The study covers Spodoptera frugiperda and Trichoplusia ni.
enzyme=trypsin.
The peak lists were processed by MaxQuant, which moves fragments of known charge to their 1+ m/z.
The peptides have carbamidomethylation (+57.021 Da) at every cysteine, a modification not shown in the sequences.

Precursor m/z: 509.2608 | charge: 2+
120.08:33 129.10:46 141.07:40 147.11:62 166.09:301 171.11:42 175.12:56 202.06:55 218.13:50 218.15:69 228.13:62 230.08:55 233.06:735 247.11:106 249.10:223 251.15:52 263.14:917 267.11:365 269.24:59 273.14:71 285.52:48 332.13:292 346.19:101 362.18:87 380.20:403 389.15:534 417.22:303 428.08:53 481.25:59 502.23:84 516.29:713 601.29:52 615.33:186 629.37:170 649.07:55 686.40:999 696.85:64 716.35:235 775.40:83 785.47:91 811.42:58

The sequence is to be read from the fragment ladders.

Since the precursor at m/z 509.2608 has charge 2+, its neutral mass is 1016.507 Da.

For the y series, read from the C-terminus and start from water plus a proton (19.018):
y1 175.12: +156.10 = R
y ion 346.19: +171.07 = possibly G + N
y ion 417.22: +71.03 = A
y ion 516.29: +99.07 = V
y ion 629.37: +113.08 = L/I
y ion 686.40: +57.03 = G
y ion 785.47: +99.07 = V
Gap from the last y ion to MH+: 232.04 = an unassigned stretch

For the b series, read from the N-terminus and start from a proton (1.007):
b ion 233.06: +232.05 = an unassigned stretch
b ion 332.13: +99.07 = V
b ion 389.15: +57.02 = G
b ion 502.23: +113.08 = L/I

Combined: <232.05>VGLVA<171.07>R. These steps give only the mass of each gap. L stands for leucine or isoleucine, which have the same mass.

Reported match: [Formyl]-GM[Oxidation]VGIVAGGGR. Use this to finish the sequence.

232.05 Da is [Formyl]-GM[Oxidation], whose residues add up to 232.052.
171.07 Da is GGG, whose residues add up to 171.064.
Peptide mass: 1016.507 Da (calculated).

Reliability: 0.90
Peaks accounted for: 171.11 -> internal-GI; 175.12 -> y1; 228.13 -> internal-VAG; 233.06 -> b2; 247.11 -> internal-M[Oxidation]V; 332.13 -> b3; 346.19 -> y4; 389.15 -> b4; 417.22 -> y5; 502.23 -> b5; 516.29 -> y6; 629.37 -> y7; 686.40 -> y8; 785.47 -> y9